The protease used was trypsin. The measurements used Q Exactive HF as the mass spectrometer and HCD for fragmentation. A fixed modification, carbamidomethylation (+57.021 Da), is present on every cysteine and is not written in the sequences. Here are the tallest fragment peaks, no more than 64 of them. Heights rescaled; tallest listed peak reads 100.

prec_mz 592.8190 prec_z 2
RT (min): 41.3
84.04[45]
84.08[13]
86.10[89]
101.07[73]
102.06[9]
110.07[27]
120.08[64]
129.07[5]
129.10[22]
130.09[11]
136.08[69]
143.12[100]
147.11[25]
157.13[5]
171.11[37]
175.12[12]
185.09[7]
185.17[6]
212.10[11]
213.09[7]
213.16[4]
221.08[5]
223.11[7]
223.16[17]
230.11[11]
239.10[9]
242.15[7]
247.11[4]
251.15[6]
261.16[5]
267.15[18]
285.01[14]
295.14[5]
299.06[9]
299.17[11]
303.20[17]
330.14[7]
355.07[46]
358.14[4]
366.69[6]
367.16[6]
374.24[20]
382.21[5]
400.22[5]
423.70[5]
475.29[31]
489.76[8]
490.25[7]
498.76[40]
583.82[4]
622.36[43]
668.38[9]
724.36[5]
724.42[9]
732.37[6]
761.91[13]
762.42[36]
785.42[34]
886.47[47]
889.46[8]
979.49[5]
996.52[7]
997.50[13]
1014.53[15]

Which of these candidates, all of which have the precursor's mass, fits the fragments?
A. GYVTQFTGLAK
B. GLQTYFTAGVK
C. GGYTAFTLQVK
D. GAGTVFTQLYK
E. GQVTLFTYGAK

Pick B, GLQTYFTAGVK. Number of matched b and y ions: 1 for A, 11 for B, 2 for C, 3 for D and 2 for E.

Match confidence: 0.99
Peak identities:
a2 143.12
Imm-L/I 86.10
Imm-Q 101.07
Imm-Y 136.08
Imm-F 120.08
y8 886.47
Imm-Q-NH3 84.04
y6 622.36
y9-H2O^2 498.76
b2 171.11
y7 785.42
y5 475.29
y1 147.11
y1-H2O 129.10
y4 374.24
y3 303.20
y9 1014.53
y9-NH3 997.50
Imm-K-NH3 84.08
y1-NH3 130.09
internal QT-H2O 212.10
internal QT 230.11
b3 299.17
internal LQ 242.15
y9-H2O 996.52
internal AG 129.07
b4 400.22
b4-H2O 382.21
prec-H2O^2 583.82